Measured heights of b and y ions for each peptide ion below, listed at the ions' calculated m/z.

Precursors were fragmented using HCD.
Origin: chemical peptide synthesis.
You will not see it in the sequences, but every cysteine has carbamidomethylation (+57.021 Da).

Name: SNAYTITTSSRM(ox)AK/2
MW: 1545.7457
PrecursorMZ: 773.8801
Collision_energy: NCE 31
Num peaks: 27
147.11 82 y1
202.08 561 b2
218.15 36 y2
273.12 999 b3
365.19 37 y3
436.18 135 b4
449.23 26 y8++
505.77 53 y9++
521.29 23 y4
537.23 184 b5
556.29 164 y10++
608.32 94 y5
637.82 299 y11++
650.31 67 b6
673.34 247 y12++
695.35 202 y6
730.36 80 y13++
751.36 45 b7
796.40 356 y7
897.45 888 y8
1010.53 473 y9
1111.58 600 y10
1182.57 34 b11
1274.64 159 y11
1329.61 24 b12
1345.68 45 y12
1400.65 28 b13

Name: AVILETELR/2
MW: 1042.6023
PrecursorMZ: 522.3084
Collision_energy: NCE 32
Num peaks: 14
171.11 440 b2
175.12 70 y1
284.20 271 b3
288.20 145 y2
380.71 20 y6++
397.28 26 b4
417.25 38 y3
437.26 22 y7++
518.29 289 y4
526.32 4 b5
647.34 825 y5
760.42 999 y6
873.50 646 y7
972.57 5 y8

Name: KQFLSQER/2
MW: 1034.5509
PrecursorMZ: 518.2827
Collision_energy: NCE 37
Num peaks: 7
175.12 334 y1
257.16 65 b2
304.16 31 y2
519.25 314 y4
632.34 276 y5
779.40 999 y6
907.46 444 y7

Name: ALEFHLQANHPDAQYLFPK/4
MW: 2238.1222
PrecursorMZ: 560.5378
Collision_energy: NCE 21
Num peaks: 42
147.11 2 y1
185.13 196 b2
244.17 25 y2
252.66 2 y4++
299.65 1 b5++
314.17 14 b3
334.19 3 y5++
356.19 1 b6++
391.23 12 y3
420.22 2 b7++
458.56 2 b12+++
482.24 1 b13+++
504.32 11 y4
510.26 2 y13+++
524.92 6 b14+++
539.78 61 y9++
547.95 6 y14+++
579.28 2 b15+++
581.29 18 b10++
593.64 38 y15+++
598.30 4 b5
608.31 3 y10++
642.66 141 y16+++
665.33 7 y11++
666.00 1 b17+++
685.67 999 y17+++
687.33 2 b12++
700.85 14 y12++
722.85 7 b13++
723.37 183 y18+++
764.88 12 y13++
786.88 17 b14++
795.44 2 y6
821.42 15 y14++
866.48 4 y7
868.41 10 b15++
889.95 6 y15++
924.96 4 b16++
963.49 3 y16++
981.50 2 y8
1024.52 2 b9
1078.56 6 y9

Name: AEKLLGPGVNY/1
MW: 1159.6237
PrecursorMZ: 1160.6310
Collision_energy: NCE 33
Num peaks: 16
201.09 24 b2
296.12 185 y2
329.18 128 b3
395.19 36 y3
442.27 460 b4
549.27 999 y5
555.35 290 b5
606.29 840 y6
612.37 233 b6
709.42 27 b7
719.37 215 y7
766.45 52 b8
832.46 45 y8
865.51 310 b9
960.55 125 y9
979.56 140 b10